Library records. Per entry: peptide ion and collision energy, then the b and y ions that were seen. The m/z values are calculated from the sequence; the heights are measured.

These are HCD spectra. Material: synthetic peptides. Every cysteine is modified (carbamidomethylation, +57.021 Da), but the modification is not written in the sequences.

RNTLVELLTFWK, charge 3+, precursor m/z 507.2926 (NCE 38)
```
147.113	15.3% (y1)
271.151	10.0% (b2)
333.192	58.7% (y2)
357.201	1.0% (b6(2+))
372.199	60.7% (b3)
480.261	25.5% (y3)
485.283	83.9% (b4)
581.308	38.9% (y4)
584.352	51.4% (b5)
694.392	26.5% (y5)
713.394	100.0% (b6)
807.476	11.5% (y6)
826.478	23.8% (b7)
936.519	10.7% (y7)
```

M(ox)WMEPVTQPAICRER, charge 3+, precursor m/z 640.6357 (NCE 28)
```
175.119	5.2% (y1)
334.122	21.9% (b2)
451.237	2.0% (y7(2+))
465.162	14.6% (b3)
515.267	1.6% (y8(2+))
565.790	4.3% (y9(2+))
594.205	6.1% (b4)
615.325	3.6% (y10(2+))
663.851	100.0% (y11(2+))
728.372	51.4% (y12(2+))
733.377	1.0% (y5)
793.893	87.9% (y13(2+))
886.932	10.2% (y14(2+))
901.467	1.6% (y7)
```

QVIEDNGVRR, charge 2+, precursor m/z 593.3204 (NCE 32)
```
175.119	70.6% (y1)
228.134	24.2% (b2)
301.180	100.0% (y5(2+))
341.218	18.6% (b3)
358.694	26.5% (y6(2+))
479.757	24.3% (y8(2+))
529.291	21.4% (y9(2+))
601.353	39.9% (y5)
```

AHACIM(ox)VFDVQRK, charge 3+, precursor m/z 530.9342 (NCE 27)
```
147.113	7.1% (y1)
209.103	69.7% (b2)
216.140	2.5% (y3(2+))
265.674	19.8% (y4(2+))
277.131	6.6% (b5(2+))
280.140	11.8% (b3)
303.214	4.8% (y2)
323.188	6.1% (y5(2+))
350.649	42.4% (b6(2+))
396.722	21.7% (y6(2+))
400.183	8.9% (b7(2+))
431.272	11.9% (y3)
440.171	6.2% (b4)
446.256	7.9% (y7(2+))
519.774	5.3% (y8(2+))
530.341	21.8% (y4)
553.255	27.8% (b5)
576.316	8.9% (y9(2+))
645.368	62.5% (y5)
656.331	16.6% (y10(2+))
691.850	100.0% (y11(2+))
700.291	28.9% (b6)
722.845	3.8% (b12(2+))
760.379	4.0% (y12(2+))
792.436	47.1% (y6)
799.359	30.3% (b7)
891.505	17.6% (y7)
1061.454	4.7% (b9)
```

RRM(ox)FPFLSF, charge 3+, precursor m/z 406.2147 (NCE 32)
```
166.086	100.0% (y1)
253.118	25.4% (y2)
304.160	15.1% (b4(2+))
352.687	10.2% (b5(2+))
426.221	59.6% (b6(2+))
482.763	24.1% (b7(2+))
526.279	23.0% (b8(2+))
851.435	3.9% (b6)
```

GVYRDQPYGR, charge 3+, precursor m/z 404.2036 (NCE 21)
```
157.097	9.6% (b2)
175.119	2.1% (y1)
232.140	2.5% (y2)
238.634	0.2% (b4(2+))
246.632	8.1% (y4(2+))
360.177	1.5% (b6(2+))
395.204	5.0% (y3)
408.704	0.7% (b7(2+))
446.225	4.1% (y7(2+))
490.235	0.2% (b8(2+))
492.257	16.2% (y4)
518.746	1.3% (b9(2+))
527.757	100.0% (y8(2+))
577.291	0.3% (y9(2+))
591.289	1.5% (b5)
719.347	5.8% (b6)
735.342	0.7% (y6)
```

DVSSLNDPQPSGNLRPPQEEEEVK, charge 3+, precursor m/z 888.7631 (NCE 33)
```
147.113	13.0% (y1)
215.103	43.5% (b2)
246.181	21.2% (y2)
302.135	13.8% (b3)
375.224	6.3% (y3)
389.167	9.4% (b4)
502.251	4.0% (b5)
504.266	6.2% (y4)
620.812	4.2% (y10(2+))
633.309	6.2% (y5)
762.352	4.9% (y6)
806.402	5.8% (y14(2+))
854.929	88.9% (y15(2+))
967.484	100.0% (y17(2+))
1016.490	5.6% (b19(2+))
1024.998	6.4% (y18(2+))
1082.019	9.4% (y19(2+))
1084.516	24.2% (y9)
1708.850	16.5% (y15)
```

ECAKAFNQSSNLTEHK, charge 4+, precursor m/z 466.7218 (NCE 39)
```
147.113	64.3% (y1)
207.111	6.9% (y3(2+))
257.635	4.7% (y4(2+))
284.172	100.0% (y2)
290.081	10.6% (b2)
314.177	4.7% (y5(2+))
413.214	23.9% (y3)
414.714	4.5% (y7(2+))
458.230	6.0% (y8(2+))
514.262	97.2% (y4)
560.250	7.5% (b5)
627.346	34.7% (y5)
741.389	17.5% (y6)
828.421	18.9% (y7)
915.453	11.0% (y8)
```

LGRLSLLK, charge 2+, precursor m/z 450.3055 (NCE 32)
```
147.113	100.0% (y1)
171.113	4.7% (b2)
260.197	44.0% (y2)
327.214	4.7% (b3)
365.253	23.1% (y6(2+))
527.330	14.7% (b5)
573.397	2.8% (y5)
640.414	72.1% (b6)
729.498	32.4% (y6)
753.498	38.3% (b7)
786.520	3.6% (y7)
```